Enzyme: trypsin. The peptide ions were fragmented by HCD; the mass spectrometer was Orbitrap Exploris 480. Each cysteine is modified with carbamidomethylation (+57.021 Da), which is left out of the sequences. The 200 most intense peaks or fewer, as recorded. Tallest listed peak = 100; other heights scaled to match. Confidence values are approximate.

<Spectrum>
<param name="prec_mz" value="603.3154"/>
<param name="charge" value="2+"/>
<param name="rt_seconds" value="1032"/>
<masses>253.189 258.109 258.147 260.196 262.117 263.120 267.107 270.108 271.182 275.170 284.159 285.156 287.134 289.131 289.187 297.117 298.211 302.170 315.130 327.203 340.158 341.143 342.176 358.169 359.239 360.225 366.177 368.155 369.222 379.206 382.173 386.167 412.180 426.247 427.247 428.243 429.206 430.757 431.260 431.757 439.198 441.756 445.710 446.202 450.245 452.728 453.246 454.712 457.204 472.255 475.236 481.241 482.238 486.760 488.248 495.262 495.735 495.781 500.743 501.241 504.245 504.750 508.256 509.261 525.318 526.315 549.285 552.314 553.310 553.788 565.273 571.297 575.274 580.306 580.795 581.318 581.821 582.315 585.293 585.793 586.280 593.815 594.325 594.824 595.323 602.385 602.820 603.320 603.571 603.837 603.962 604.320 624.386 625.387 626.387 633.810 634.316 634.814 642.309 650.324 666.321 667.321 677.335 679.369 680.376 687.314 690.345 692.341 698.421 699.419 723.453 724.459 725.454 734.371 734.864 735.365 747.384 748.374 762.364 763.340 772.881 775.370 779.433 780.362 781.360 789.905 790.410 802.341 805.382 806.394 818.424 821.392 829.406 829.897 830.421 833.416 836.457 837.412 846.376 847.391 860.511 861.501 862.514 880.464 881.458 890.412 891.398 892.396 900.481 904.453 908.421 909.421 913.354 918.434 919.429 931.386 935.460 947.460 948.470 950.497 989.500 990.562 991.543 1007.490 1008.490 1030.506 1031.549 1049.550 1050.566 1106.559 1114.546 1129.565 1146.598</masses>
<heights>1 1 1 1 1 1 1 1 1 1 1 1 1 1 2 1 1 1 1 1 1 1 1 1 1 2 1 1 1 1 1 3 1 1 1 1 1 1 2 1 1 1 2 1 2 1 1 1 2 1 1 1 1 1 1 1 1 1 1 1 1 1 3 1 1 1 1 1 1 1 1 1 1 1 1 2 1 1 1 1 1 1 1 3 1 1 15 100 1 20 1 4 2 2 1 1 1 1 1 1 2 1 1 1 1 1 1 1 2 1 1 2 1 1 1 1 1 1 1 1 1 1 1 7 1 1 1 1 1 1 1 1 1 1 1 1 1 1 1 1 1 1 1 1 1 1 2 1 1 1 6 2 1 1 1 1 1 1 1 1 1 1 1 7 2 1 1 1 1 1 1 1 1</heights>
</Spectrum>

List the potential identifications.
VVVQNTDAFGR
Confidence: 99%

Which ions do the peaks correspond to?
b3 = 298.21, int. VVQ = 327.20, int. VQN = 342.18, y3 = 379.21, y7-NH3++ = 382.17, y8-H2O++ = 445.71, y8-NH3++ = 446.20, y4 = 450.25, y8++ = 454.71, y9-NH3++ = 495.74, y9++ = 504.25, y9++ 13C = 504.75, y10++ = 553.79, y5 = 565.27, precursor++ = 603.32, y6 = 666.32, y6 13C = 667.32, y7-H2O = 762.36, y7-NH3 = 763.34, y7 = 780.36, y7 13C = 781.36, y8-H2O = 890.41, y8-NH3 = 891.40, y8-NH3 13C = 892.40, y8 = 908.42, y8 13C = 909.42, y9 = 1007.49, y9 13C = 1008.49, y10 = 1106.56
Probable co-eluting peptide: TLEHVVVGPPR (2+), giving y3 = 369.22, y4 = 426.25, b4 = 481.24, b5 = 580.31, y6 = 624.39, y7 = 723.45, y8 = 860.51